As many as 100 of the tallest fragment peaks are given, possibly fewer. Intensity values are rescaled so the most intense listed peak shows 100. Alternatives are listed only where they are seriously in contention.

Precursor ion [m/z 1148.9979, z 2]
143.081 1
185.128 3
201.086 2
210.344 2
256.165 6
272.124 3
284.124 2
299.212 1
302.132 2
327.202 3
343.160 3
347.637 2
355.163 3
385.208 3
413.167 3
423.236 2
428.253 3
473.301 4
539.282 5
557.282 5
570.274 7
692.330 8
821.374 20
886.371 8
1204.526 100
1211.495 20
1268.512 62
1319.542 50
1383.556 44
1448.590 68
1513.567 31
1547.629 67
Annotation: 423.236 = y3+; 570.274 = y4+; 1211.495 = y10+; 1268.512 = y11+; 1383.556 = y12+; 185.128 = b2+; 256.165 = b3+; 327.202 = b4+; 821.374 = y7-CH4SO+; 1204.526 = y11-CH4SO+; 1319.542 = y12-CH4SO+; 1448.590 = y13-CH4SO+; 539.282 = b6-H2O+; 272.124 = int. AAE; 284.124 = int. AET-H2O; 302.132 = int. AET; 385.208 = int. LAAE
Best match: ALAAETEVEDGPNDEGEM(ox)FTR
How sure: 90%
Calculated monoisotopic mass: 2295.9801 Da
Explained intensity: 74%
Protein's organism: Chlamydomonas reinhardtii
Neutral mass: 2295.981 Da

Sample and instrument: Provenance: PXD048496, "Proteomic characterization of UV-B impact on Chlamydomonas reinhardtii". Biological source: Chlamydomonas reinhardtii. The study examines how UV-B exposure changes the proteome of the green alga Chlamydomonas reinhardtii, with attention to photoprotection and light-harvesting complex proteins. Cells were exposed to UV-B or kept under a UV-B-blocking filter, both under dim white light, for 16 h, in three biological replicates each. The sample: material: cells, membrane-enriched pellet; treatment: UV-B; time: 16 h; medium: High Salt Medium. Cleavage enzyme: trypsin. Source instrument: Q Exactive HF.